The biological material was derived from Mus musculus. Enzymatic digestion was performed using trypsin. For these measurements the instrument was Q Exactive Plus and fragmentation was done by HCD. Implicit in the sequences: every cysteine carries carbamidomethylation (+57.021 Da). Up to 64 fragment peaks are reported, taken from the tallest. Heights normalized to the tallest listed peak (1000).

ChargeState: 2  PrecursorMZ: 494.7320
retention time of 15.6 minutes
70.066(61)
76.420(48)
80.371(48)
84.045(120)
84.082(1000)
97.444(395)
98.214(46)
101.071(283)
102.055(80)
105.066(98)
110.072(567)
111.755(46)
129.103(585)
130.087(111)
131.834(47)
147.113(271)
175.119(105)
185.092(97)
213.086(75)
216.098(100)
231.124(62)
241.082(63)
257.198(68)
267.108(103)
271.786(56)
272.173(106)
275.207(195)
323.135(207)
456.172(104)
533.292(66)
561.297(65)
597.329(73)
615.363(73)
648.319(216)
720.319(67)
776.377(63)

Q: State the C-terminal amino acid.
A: K = lysine.

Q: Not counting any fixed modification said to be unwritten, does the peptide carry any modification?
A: Yes. Modification list: cyclisation to pyroglutamate on the N-terminus.

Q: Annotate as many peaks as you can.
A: 84.082 = immonium K-NH3, 129.103 = y(1)-H2O, 101.071 = immonium Q, 147.113 = y(1), 648.319 = y(5), 323.135 = b(3)-H2O, 275.207 = y(2), 84.045 = a(1), 130.087 = y(1)-NH3, 456.172 = b(4), 185.092 = a(2), 102.055 = immonium E, 213.086 = b(2), 257.198 = y(2)-H2O, 533.292 = y(4), 776.377 = y(6)

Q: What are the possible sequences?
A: (pyro)-QTQDEEKK - very high